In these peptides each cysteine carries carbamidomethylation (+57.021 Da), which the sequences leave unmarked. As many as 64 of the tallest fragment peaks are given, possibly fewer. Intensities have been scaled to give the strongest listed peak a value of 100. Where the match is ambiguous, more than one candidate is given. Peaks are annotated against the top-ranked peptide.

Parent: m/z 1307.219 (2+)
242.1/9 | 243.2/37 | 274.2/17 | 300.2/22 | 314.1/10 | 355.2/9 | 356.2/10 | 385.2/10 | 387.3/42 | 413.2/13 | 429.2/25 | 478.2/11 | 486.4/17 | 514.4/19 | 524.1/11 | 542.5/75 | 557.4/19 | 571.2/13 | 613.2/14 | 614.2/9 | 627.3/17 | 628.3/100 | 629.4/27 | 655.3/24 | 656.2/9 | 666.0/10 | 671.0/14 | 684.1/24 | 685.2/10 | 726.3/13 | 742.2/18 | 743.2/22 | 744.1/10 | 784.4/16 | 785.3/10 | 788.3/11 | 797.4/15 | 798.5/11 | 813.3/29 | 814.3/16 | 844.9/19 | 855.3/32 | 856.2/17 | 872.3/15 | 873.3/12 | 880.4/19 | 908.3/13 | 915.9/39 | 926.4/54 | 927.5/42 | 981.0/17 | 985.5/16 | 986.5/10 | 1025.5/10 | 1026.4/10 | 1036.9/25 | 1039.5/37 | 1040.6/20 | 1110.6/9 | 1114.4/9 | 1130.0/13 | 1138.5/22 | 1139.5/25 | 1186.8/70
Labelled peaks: [(274.2, "y2 +VR"), (387.3, "y3 +I"), (486.4, "y4 +V"), (557.4, "y5 +A"), (628.3, "y6 +A"), (743.2, "y7 +D"), (872.3, "y8 +E"), (985.5, "y9 +L"), (915.9, "y17^2"), (243.2, "b2 +IE"), (356.2, "b3 +L"), (413.2, "b4 +G"), (542.5, "b5 +E"), (655.3, "b6 +I"), (784.4, "b7 +E"), (855.3, "b8 +A"), (926.4, "b9 +A"), (1039.5, "b10 +L"), (1138.5, "b11 +V"), (726.3, "y7-NH3"), (524.1, "b5-H2O"), (385.2, "a4"), (627.3, "a6"), (1110.6, "a11"), (629.4, "y6 isotope"), (656.2, "b6 isotope"), (744.1, "y7 isotope"), (785.3, "b7 isotope"), (856.2, "b8 isotope"), (986.5, "y9 isotope"), (1040.6, "b10 isotope")]
Top candidate: IELGEIEAALVQHPQLEDAAVIVR (99%)
Modified residues: none; Chemical formula: C116H193N31O37; Calculated mass: 2612.4174 Da; Matched intensity: 57%; From protein: Dimodular nonribosomal peptide synthase (dhbF, P45745); Protein positions: 1939-1962; Protein's organism: Bacillus subtilis; Precursor neutral mass: 2612.423 Da; Order taken from the database: I1-E2, Q12-Q15, V23-R24

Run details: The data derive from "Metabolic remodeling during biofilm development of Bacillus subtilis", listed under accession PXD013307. Taxon: Bacillus subtilis subsp. subtilis NCIB 3610 = ATCC 6051 = DSM 10. Cell pellets lysed in 6 M guanidine HCl with heating, methanol precipitation, reduction/alkylation (TCEP/CAA) in urea, overnight trypsin digestion, Strata-X desalting; peptides analysed by nanoLC-MS/MS on Orbitrap instruments. Recorded for this sample: strain: NCIB 3610; material: pellicle biofilm cells; time: 32 h. Cleaved with trypsin. How were the ions fragmented? By HCD. MS2 resolution: low (0.5 m/z tolerance).